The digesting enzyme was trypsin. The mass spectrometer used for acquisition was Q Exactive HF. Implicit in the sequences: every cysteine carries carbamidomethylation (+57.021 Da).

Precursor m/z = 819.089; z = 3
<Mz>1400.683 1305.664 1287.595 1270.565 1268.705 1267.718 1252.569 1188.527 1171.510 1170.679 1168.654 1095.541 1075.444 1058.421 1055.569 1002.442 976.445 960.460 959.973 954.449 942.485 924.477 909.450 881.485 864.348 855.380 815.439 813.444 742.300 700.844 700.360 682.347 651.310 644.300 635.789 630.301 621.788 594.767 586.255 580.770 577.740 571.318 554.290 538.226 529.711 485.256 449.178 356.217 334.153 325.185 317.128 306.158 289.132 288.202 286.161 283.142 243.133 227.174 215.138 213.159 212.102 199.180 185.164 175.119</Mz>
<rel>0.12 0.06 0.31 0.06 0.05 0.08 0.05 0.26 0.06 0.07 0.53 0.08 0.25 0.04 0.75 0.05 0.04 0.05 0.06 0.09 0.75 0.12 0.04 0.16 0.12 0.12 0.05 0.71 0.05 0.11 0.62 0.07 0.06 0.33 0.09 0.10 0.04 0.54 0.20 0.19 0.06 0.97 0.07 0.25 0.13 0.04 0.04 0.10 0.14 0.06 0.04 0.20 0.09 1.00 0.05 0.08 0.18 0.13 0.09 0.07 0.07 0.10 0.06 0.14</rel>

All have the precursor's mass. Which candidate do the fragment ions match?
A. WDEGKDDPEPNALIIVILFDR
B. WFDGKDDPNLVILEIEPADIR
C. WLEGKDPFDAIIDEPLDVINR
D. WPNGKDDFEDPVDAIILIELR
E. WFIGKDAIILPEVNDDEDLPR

It is B, WFDGKDDPNLVILEIEPADIR. Number of matched b and y ions: 1 for A, 21 for B, 2 for C, 2 for D and 2 for E.

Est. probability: 99%
Interpreted peaks:
m/z 175.12: y1
m/z 288.20: y2
m/z 571.32: y5
m/z 286.16: y5++
m/z 700.36: y6
m/z 813.44: y7
m/z 942.49: y8
m/z 1055.57: y9
m/z 1168.65: y10
m/z 1267.72: y11
m/z 334.15: b2
m/z 449.18: b3
m/z 864.35: b7
m/z 1075.44: b9
m/z 538.23: b9++
m/z 1188.53: b10
m/z 594.77: b10++
m/z 1287.60: b11
m/z 644.30: b11++
m/z 1400.68: b12
m/z 700.84: b12++
m/z 554.29: y5-NH3
m/z 682.35: y6-H2O
m/z 924.48: y8-H2O
m/z 1058.42: b9-NH3
m/z 529.71: b9-NH3++
m/z 1171.51: b10-NH3
m/z 586.26: b10-NH3++
m/z 1270.57: b11-NH3
m/z 635.79: b11-NH3++
m/z 306.16: a2
m/z 185.16: int LV-CO
m/z 199.18: int IL-CO
m/z 212.10: int PN
m/z 213.16: int LV
m/z 215.14: int LE-CO
m/z 227.17: int IL
m/z 243.13: int LE
m/z 325.19: int PNL
m/z 356.22: int ILE
m/z 485.26: int LEIE